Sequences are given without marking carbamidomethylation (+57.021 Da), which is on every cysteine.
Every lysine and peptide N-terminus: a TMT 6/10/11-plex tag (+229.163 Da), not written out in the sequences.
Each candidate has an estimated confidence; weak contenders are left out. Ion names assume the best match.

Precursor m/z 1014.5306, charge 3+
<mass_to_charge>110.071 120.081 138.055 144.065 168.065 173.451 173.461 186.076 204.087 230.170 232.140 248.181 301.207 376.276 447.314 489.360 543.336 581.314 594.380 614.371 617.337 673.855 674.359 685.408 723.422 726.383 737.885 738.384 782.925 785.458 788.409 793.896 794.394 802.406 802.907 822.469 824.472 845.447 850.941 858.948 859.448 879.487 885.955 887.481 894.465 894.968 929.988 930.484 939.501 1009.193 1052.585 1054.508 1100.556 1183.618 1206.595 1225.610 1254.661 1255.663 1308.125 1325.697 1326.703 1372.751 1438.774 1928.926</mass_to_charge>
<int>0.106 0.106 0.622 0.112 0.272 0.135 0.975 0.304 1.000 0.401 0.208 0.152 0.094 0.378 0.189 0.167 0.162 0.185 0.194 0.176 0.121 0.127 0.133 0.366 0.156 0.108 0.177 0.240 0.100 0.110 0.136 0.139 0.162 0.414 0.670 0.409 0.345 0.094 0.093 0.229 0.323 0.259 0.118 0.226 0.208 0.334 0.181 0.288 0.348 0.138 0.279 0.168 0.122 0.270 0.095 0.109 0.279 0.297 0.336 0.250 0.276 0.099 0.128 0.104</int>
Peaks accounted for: 110.071 [immonium H], 120.081 [immonium F], 230.170 [whole tag], 301.207 [b1], 376.276 [y1], 447.314 [y2], 543.336 [b3], 581.314 [b10++], 594.380 [y3], 614.371 [b4], 673.855 [b12++], 674.359 [b12++ isotope], 685.408 [b5], 723.422 [y4], 737.885 [b13++], 738.384 [b13++ isotope], 793.896 [b14-NH3++], 794.394 [b14-NH3++ isotope], 802.406 [b14++], 802.907 [b14++ isotope], 822.469 [b6], 824.472 [y5], 858.948 [b15++], 859.448 [b15++ isotope], 879.487 [b7], 885.955 [b16-NH3++], 894.465 [b16++], 894.968 [b16++ isotope], 929.988 [b17++], 930.484 [b17++ isotope], 939.501 [y6], 1052.585 [y7], 1100.556 [b20-H2O++], 1183.618 [y8], 1254.661 [y9], 1255.663 [y9 isotope], 1325.697 [y10], 1326.703 [y10 isotope], 1438.774 [y11]
Top hit: ALEAAHGPGQANQEIAAMIDTEFAK
Confidence in the match: 99%
Competing matches: none in contention
Elemental formula: C127[13C]8H215N33[15N]2O42S; Precursor error: +0.2 ppm; Matched intensity: 61%; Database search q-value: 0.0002; Protein's organism: Homo sapiens; Stretches of unproven order: L2-E3, P8-Q10, A11-N12

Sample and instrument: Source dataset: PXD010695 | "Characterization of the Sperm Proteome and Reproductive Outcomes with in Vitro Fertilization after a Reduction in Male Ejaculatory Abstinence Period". The sample under study is from Homo sapiens. Conditions of this sample: material: sperm from semen; clinical group: normal. Digest: trypsin. Acquired on Orbitrap Fusion with HCD.